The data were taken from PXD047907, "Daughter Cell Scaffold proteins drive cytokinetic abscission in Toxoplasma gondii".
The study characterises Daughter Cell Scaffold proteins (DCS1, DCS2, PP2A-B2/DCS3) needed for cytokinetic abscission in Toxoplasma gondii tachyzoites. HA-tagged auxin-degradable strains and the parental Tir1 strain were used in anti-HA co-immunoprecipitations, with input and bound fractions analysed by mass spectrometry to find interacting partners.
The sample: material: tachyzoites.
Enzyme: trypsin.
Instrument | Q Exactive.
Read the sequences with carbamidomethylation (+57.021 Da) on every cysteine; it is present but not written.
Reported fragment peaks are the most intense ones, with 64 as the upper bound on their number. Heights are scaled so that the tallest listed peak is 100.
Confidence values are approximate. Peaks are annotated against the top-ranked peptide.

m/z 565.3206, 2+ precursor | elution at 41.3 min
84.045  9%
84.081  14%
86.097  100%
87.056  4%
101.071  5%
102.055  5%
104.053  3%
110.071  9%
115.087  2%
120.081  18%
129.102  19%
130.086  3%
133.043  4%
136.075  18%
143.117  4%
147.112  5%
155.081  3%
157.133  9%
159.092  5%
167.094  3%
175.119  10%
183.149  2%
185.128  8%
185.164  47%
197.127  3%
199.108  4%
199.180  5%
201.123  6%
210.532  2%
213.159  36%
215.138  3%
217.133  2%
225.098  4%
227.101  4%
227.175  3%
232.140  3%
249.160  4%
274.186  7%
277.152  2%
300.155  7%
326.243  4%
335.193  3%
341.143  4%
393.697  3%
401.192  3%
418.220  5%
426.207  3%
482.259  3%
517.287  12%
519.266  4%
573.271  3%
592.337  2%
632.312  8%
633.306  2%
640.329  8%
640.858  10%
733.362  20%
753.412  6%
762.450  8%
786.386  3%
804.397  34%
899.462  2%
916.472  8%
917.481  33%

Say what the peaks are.
86.097 -> L/I immonium, 157.133 -> internal-IA-CO, 159.092 -> W immonium, 175.119 -> y1, 185.128 -> internal-IA, 185.164 -> a2, 199.180 -> internal-LI-CO, 213.159 -> b2, 227.175 -> internal-LI, 232.140 -> y2, 326.243 -> b3, 393.697 -> y7-H2O++, 401.192 -> y3-NH3, 418.220 -> y3, 517.287 -> y4, 632.312 -> y5, 733.362 -> y6, 786.386 -> y7-H2O, 804.397 -> y7, 917.481 -> y8

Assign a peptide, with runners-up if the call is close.
VLIATDVWGR (99%)

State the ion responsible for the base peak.
The ion L/I immonium gives the peak at m/z 86.097; it corresponds to the immonium ion of leucine or isoleucine.